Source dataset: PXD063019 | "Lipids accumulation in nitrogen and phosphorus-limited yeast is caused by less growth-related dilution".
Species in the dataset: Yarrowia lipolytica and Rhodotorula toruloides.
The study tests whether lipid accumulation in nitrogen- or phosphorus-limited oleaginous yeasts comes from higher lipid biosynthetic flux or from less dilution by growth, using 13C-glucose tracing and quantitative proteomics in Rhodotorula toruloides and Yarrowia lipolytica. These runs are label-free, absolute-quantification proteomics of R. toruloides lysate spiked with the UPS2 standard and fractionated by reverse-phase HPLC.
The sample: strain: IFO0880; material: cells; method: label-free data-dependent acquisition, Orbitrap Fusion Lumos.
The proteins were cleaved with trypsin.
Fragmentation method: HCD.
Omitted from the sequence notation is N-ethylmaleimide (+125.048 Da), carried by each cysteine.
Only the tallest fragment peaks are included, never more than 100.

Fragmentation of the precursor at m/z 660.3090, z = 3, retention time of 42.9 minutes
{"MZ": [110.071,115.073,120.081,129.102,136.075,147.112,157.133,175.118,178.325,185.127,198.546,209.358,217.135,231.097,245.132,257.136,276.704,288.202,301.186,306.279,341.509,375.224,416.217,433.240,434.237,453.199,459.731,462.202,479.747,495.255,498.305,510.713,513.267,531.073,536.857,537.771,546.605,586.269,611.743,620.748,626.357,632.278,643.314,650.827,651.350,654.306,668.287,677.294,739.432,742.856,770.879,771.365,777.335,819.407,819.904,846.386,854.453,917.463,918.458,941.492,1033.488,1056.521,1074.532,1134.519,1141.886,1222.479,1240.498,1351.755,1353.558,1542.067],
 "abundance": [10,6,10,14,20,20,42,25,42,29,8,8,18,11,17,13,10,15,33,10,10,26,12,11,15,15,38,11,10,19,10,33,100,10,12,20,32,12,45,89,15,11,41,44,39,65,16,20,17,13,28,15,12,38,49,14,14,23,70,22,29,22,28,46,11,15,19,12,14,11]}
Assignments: imm H (110.071); y1-18 (129.102); imm Y (136.075); y1 (147.112); a2 (231.097); y5^2 (257.136); y3 (301.186); y4 (416.217); b7-18^2 (453.199); b7^2 (462.202); b8-18^2 (510.713); y5 (513.267); b10-18^2 (611.743); b10^2 (620.748); y6 (626.357); b5 (632.278); p-18^3 (654.306); b11-18^2 (668.287); b11^2 (677.294); y7 (739.432); y13^2 (742.856); b6-18 (777.335); y8 (854.453); y9 (941.492); y10 (1056.521); b10-18 (1222.479); b10 (1240.498); b11 (1353.558)
Peptide matches: {"EEVHHYQDSDLLPN(+0.98)GPK": "99%"}
Modifications: deamidation on N14
Monoisotopic mass: 1977.9068 Da
Cleavages seen: 11 of 16
Observed mass: 1977.905 Da
Order not fixed by the main ion series: E1-H4, Y6-Q7, G15-P16